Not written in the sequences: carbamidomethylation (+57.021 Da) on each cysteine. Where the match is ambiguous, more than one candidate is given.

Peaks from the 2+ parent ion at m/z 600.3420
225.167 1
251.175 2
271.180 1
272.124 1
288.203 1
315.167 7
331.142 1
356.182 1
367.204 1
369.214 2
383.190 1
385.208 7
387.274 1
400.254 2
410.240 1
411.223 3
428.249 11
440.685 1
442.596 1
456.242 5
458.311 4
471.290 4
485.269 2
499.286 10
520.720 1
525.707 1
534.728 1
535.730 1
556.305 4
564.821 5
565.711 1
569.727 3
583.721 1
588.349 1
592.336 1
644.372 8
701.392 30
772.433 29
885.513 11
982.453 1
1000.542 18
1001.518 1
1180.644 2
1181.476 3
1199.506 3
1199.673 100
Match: AKDLAGGEAVIR
P(correct): 99%
Could also be: none close
Elemental formula: C51H90N16O17
Mass error: +2.1 ppm
Share of listed intensity explained: 84%
Cleavages seen: 9 of 11
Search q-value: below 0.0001
Protein match: Signal recognition particle protein (srp, A0A0H3CCF4)
Measured neutral mass: 1198.669 Da
Labelled peaks:
m/z 271.180: y2-NH3
m/z 288.203: y2
m/z 315.167: b3
m/z 387.274: y3
m/z 400.254: a4
m/z 410.240: b4-H2O
m/z 411.223: b4-NH3
m/z 428.249: b4
m/z 458.311: y4
m/z 471.290: a5
m/z 499.286: b5
m/z 556.305: b6
m/z 564.821: y11(2+)
m/z 644.372: y6
m/z 701.392: y7
m/z 772.433: y8
m/z 885.513: y9
m/z 1000.542: y10
m/z 1199.673: precursor

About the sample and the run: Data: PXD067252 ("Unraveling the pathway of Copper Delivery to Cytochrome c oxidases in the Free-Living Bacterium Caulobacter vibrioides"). Species sampled: Caulobacter vibrioides NA1000. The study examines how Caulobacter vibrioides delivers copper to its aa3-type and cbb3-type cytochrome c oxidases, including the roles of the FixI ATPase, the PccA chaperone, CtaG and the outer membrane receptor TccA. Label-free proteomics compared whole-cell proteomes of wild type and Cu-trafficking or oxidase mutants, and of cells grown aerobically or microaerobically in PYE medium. Sample conditions: strain: NA1000; material: whole cells. The sample was digested using trypsin. The instrument was timsTOF Pro.